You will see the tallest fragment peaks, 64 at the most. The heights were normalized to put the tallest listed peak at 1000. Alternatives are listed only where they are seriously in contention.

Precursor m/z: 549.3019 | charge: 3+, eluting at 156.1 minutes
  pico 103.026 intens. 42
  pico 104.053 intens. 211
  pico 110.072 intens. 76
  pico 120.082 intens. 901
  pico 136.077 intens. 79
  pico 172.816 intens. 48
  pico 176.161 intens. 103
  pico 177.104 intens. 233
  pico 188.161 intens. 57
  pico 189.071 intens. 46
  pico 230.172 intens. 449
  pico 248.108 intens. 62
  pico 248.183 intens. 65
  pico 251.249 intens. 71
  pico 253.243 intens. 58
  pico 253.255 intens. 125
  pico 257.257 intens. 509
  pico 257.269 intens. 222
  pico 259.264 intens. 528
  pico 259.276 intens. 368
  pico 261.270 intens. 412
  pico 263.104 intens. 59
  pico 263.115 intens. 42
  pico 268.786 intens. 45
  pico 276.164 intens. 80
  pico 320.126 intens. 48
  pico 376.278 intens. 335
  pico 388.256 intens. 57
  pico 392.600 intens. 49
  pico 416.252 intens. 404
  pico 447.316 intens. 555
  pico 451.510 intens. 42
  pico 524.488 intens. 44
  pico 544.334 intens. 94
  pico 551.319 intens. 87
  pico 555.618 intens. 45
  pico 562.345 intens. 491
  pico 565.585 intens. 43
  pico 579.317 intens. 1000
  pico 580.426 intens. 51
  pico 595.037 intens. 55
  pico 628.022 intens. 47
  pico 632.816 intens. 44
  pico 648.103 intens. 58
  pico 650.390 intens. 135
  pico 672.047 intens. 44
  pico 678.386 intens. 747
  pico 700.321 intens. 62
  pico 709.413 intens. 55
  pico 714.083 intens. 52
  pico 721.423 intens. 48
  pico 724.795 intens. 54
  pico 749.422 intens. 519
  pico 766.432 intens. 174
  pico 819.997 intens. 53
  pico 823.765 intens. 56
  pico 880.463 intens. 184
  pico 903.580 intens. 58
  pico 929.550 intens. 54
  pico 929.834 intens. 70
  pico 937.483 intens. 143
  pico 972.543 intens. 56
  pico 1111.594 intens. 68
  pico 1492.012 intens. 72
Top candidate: (tmt)-WYVAMGFDAK(tmt)
Chance of being right: 99%
Modified residues: a TMT 6/10/11-plex tag on the N-terminus and a TMT 6/10/11-plex tag on K10; Chemical formula: C73[13C]8H118N14[15N]2O18S; Precursor error: +6.0 ppm; Matched intensity: 61%; Bond coverage: 9 of 9; Precursor neutral mass: 1644.884 Da
Identified fragments: 579.317 b2, 120.082 immonium F, 678.386 b3, 447.316 y2, 749.422 b4, 562.345 y3, 230.172 whole tag, 416.252 b1, 376.278 y1, 104.053 immonium M, 880.463 b5, 766.432 y5, 937.483 b6, 650.390 a3, 544.334 y3-H2O, 551.319 a2, 136.077 immonium Y, 263.104 int FD, 388.256 a1, 709.413 y4, 320.126 int GFD, 189.071 int MG

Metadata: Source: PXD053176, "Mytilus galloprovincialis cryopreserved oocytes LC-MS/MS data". Species: Mytilus galloprovincialis. Proteins were digested with trypsin. MS used: LTQ Orbitrap Elite.